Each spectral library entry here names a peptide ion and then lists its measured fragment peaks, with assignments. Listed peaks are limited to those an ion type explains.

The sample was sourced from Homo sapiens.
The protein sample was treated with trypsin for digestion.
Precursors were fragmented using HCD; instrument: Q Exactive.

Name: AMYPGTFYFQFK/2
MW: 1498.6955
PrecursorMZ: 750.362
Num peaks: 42
104.054 3 Imm-M
120.081 16 Imm-F
127.087 25 PG-CO internal
129.103 7 y1-H2O
130.087 3 y1-NH3
136.076 100 Imm-Y
147.113 8 y1
155.082 14 PG internal
159.077 2 GT internal
175.091 33 a2
203.086 37 b2
233.129 4 YP-CO internal
238.119 5 PGT-H2O internal
256.130 8 PGT internal
261.124 3 YP internal
276.136 4 FQ internal
276.171 2 y2-H2O
283.144 2 FY-CO internal
294.184 9 y2
311.140 3 FY internal
366.150 4 b3
403.199 3 PGTF internal
404.231 3 y3-H2O
405.214 5 y3-NH3
422.241 6 y3
439.199 3 YFQ internal
481.743 3 y7-H2O²⁺
558.782 15 y9-H2O²⁺
566.263 4 PGTFY internal
567.787 30 y9²⁺
569.311 16 y4
649.319 7 y10²⁺
713.333 3 PGTFYF internal
732.375 14 y5
879.445 14 y6
980.491 12 y7
1019.498 3 y8-H2O
1037.513 24 y8
1116.555 4 y9-H2O
1117.554 4 y9-H2O 13C
1134.567 50 y9
1297.631 4 y10
Posterior probability: 99%

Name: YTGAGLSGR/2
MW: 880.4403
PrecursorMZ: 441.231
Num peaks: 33
74.061 5 Imm-T
86.097 21 Imm-L/I
101.072 5 GA-CO internal
112.088 2 Imm-R-NH3
129.067 3 GA internal
131.082 2 TG-CO internal
136.076 100 Imm-Y
141.066 2 TG-H2O internal
143.118 3 GL-CO internal
158.093 3 y1-NH3
159.077 4 TG internal
171.113 1 GL internal
173.129 5 LS-CO internal
175.120 8 y1
201.124 2 LS internal
212.104 1 TGA-H2O internal
230.115 3 TGA internal
232.142 2 y2
237.124 45 a2
247.109 6 b2-H2O
265.120 16 b2
302.147 2 y3-NH3
304.130 9 b3-H2O
319.174 8 y3
322.140 3 b3
432.226 2 precursor-H2O²⁺
432.258 4 y4
489.280 20 y5
560.318 8 y6
599.327 1 y7-H2O
600.312 1 y7-NH3
617.339 51 y7
718.388 8 y8
Posterior probability: 99%